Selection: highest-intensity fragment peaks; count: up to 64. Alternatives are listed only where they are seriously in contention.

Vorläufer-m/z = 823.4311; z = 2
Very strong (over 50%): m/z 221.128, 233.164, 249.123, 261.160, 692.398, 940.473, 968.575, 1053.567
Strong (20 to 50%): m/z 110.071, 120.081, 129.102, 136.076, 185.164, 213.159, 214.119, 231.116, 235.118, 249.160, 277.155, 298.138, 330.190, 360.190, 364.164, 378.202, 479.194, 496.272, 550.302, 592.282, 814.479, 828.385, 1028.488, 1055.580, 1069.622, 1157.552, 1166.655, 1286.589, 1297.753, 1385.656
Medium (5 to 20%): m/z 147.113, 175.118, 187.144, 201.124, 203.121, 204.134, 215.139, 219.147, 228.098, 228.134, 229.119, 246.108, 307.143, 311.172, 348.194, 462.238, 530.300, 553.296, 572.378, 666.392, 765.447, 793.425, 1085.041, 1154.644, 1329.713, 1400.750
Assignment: SSAAYILFYTSLGPR (near certain, 99%)
Calculated monoisotopic mass: 1644.8512 Da | Error: -2.1 ppm | Intensity explained: 14% | Bonds covered: 6 of 14 | Order not fixed by the main ion series: S1-A3, L7-F8, Y9-P14
Peak identities:
m/z 120.081: imm. F
m/z 136.076: imm. Y
m/z 175.118: y1+
m/z 228.098: b3-H2O+
m/z 246.108: b3+
m/z 793.425: y7+
m/z 1053.567: y9+
m/z 1166.655: y10+
m/z 1329.713: y11+
m/z 1400.750: y12+

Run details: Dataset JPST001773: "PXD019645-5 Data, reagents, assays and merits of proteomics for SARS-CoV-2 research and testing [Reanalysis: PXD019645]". The protein sample was treated with trypsin for digestion. These spectra were measured on Orbitrap Fusion Lumos.